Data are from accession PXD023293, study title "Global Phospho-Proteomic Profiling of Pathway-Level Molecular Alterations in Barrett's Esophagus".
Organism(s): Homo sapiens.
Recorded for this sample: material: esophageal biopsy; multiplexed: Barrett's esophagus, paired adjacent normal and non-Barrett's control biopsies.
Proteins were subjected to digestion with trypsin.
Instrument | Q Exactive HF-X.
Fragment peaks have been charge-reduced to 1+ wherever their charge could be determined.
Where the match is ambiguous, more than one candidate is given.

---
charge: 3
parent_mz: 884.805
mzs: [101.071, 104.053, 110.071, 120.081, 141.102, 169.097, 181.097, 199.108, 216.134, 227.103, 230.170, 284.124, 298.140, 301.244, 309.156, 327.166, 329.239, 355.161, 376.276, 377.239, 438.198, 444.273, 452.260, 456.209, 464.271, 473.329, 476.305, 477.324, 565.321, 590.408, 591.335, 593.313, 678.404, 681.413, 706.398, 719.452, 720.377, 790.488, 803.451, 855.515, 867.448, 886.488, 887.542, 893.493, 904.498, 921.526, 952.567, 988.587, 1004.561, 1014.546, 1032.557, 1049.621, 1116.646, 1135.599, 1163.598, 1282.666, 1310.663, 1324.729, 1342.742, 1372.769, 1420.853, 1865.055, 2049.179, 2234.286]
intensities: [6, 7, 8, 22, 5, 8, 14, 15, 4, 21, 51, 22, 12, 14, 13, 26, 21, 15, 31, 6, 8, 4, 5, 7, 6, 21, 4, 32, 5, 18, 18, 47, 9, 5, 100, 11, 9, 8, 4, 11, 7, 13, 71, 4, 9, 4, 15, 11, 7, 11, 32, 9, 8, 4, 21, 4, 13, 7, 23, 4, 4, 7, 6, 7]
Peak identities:
Q immonium 101.071
M immonium 104.053
F immonium 120.081
int PA-CO 141.102
int PA 169.097
int PT-H2O 181.097
int PT 199.108
int PE 227.103
cleaved tag 230.170
int PEG 284.124
int PAE 298.140
int PTQ-H2O 309.156
int PTQ 327.166
int PEGA 355.161
y1 376.276
b1 377.239
y6^2 444.273
int PEGAT 456.209
b2 464.271
y2 477.324
a3 565.321
y3 590.408
b3 593.313
a4 678.404
b4 706.398
y4 719.452
y5 790.488
b5 803.451
b6-H2O 886.488
y6 887.542
b6 904.498
y7 988.587
a7 1004.561
b7-H2O 1014.546
b7 1032.557
y9 1116.646
a8 1135.599
b8 1163.598
a9 1282.666
b9 1310.663
y11-H2O 1324.729
y11 1342.742
Proposed peptides:
* (+229.16)-FSELPTQMFPEGATPAEITK(+229.16)	almost certain, 99%
Modified residues: a TMT 6/10/11-plex tag on the N-terminus and a TMT 6/10/11-plex tag on K20; Molecular formula: C115[13C]8H192N24[15N]2O36S; Calculated monoisotopic mass: 2651.3922 Da; Cleavages seen: 17 of 19; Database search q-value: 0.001; Protein: Protein AAR2 homolog (AAR2, Q9Y312); Order taken from the database: P10-E11, G12-A13